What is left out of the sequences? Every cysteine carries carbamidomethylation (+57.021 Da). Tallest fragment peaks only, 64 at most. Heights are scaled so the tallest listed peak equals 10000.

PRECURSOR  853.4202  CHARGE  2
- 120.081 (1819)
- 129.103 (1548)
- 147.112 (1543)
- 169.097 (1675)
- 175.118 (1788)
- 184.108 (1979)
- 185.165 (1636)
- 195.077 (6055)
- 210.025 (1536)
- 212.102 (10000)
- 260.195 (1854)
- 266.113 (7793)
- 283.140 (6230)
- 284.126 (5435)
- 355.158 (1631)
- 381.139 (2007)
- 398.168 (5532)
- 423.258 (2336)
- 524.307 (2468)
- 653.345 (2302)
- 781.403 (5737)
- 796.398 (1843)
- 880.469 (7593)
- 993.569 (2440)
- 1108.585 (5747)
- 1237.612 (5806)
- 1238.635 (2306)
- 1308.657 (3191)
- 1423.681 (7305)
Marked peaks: 129.103 [y1-18], 147.112 [y1], 169.097 [internal PA], 184.108 [a2], 195.077 [b2-17], 212.102 [b2], 260.195 [y2], 266.113 [b3-17], 283.140 [b3], 355.158 [internal PADA], 381.139 [b4-17], 398.168 [b4], 423.258 [y3], 524.307 [y4], 653.345 [y5], 781.403 [y6], 796.398 [y14^2], 880.469 [y7], 993.569 [y8], 1108.585 [y9], 1237.612 [y10], 1308.657 [y11], 1423.681 [y12]
Likeliest peptide: NPADAEDLVQETYLK
Estimated probability: 0.99
Bonds covered: 14 of 14
Order not fixed by the main ion series: none

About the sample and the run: This sample is of Amycolatopsis mediterranei S699 origin. The protease used was trypsin. Acquired on Q Exactive.